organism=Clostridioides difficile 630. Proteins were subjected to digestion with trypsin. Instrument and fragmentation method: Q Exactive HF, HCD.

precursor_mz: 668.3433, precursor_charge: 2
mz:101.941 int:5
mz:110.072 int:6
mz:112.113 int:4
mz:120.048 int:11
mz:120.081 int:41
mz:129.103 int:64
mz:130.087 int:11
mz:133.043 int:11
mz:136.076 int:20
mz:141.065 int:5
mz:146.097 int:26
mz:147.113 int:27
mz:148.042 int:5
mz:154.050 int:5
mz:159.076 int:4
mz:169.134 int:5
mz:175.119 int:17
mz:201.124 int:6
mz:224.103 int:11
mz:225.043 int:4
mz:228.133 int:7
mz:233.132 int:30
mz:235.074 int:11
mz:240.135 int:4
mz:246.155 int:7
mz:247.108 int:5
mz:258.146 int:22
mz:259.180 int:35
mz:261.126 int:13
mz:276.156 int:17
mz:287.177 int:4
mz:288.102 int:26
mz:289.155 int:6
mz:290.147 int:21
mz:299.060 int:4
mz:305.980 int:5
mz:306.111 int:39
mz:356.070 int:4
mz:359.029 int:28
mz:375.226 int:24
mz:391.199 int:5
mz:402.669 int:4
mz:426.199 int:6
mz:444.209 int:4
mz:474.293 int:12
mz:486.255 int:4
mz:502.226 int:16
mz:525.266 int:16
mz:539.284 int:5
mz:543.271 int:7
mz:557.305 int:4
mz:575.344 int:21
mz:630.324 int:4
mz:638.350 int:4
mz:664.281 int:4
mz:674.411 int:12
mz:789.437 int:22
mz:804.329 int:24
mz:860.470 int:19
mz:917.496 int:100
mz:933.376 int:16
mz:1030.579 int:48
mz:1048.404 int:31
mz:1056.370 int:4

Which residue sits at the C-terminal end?
It is lysine (K).

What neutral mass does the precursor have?
The calculation (m/z − 1.00728) × 2 returns 1334.672 Da.

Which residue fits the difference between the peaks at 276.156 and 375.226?
The difference is 99.070, which corresponds to valine (V), residue mass 99.068.

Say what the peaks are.
147.113: y1, 276.156: y2, 375.226: y3, 474.293: y4, 575.344: y5, 674.411: y6, 789.437: y7, 860.470: y8, 917.496: y9, 1030.579: y10, 159.076: b2, 306.111: b3, 129.103: y1-H2O, 130.087: y1-NH3, 258.146: y2-H2O, 141.065: b2-H2O, 288.102: b3-H2O, 201.124: VT internal, 233.132: M(ox)L-CO internal, 235.074: SM(ox) internal, 261.126: M(ox)L internal

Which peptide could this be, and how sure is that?
ASM(ox)LGADVTVVEK, 99%